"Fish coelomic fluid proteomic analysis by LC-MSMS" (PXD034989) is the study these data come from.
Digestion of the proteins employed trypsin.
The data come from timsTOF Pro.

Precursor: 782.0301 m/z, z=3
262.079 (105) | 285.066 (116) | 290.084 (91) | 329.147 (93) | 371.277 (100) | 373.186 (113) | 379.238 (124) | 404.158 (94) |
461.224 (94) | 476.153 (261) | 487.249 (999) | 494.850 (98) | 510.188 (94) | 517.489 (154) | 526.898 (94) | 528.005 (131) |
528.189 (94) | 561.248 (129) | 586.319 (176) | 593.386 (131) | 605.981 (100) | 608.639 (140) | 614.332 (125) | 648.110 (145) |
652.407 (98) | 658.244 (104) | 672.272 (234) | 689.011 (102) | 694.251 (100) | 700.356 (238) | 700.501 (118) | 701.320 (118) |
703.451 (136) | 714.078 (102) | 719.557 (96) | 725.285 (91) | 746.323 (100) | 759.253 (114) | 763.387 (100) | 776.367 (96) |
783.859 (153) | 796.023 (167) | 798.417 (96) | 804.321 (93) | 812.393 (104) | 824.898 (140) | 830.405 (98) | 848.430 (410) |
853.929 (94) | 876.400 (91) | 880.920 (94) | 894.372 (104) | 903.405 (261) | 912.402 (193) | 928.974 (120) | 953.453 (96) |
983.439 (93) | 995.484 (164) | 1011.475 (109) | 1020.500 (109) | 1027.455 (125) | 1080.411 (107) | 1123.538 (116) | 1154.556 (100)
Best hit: C[+57.0215]EWITNVNGFEFFNVPDQK - probable, 90%
Elemental formula: C107H150N26O32S; Matched intensity: 30%; Cleavages seen: 8 of 18; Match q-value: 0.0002; Stretches of unproven order: C1-E2, I4-N6, N8-F10, E11-F13, P16-K19
Annotated peaks:
b2 290.084
b3 476.153
y4 487.249
y5 586.319
b5-H2O 672.272
y6 700.356
p-NH3³⁺ 776.367
b6 804.321
y7-NH3 830.405
b7 903.405
y9 1123.538